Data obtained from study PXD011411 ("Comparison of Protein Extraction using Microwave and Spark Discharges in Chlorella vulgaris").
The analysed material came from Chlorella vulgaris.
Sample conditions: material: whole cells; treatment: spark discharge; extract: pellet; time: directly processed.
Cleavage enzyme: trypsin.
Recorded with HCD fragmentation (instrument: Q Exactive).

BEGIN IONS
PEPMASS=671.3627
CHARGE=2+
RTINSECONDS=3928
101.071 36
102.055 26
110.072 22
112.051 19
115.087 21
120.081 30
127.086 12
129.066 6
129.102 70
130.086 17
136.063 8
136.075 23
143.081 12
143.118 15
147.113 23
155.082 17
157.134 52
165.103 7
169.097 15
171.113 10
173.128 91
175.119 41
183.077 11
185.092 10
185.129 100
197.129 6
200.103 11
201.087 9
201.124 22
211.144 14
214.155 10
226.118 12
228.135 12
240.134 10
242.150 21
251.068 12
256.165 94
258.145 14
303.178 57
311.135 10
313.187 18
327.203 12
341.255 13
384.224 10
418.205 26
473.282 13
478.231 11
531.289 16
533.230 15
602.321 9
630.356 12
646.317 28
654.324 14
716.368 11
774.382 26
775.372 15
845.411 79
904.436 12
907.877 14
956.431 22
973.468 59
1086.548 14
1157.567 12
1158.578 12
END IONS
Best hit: LAALQAQLDDGAR (confident, 99%)
Formula: C56H96N18O20
Matched intensity: 50%
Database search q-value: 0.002
From protein: Eukaryotic translation initiation factor 4B (D9Q98_006271, A0A9D4Z167)
Protein's organism: Chlorella vulgaris
Ion assignments: immonium Q = 101.07, int. AA-CO = 115.09, int. GA = 129.07, int. AA = 143.08, a2 = 157.13, y1 = 175.12, b2 = 185.13, int. QA = 200.10, int. LQ-CO = 214.16, int. LQ = 242.15, b3 = 256.17, y3 = 303.18, int. ALQ = 313.19, int. AALQ = 384.22, y4 = 418.21, y9-H2O²⁺ = 478.23, y5 = 533.23, y6 = 646.32, y7 = 774.38, y8 = 845.41, y9 = 973.47, y10 = 1086.55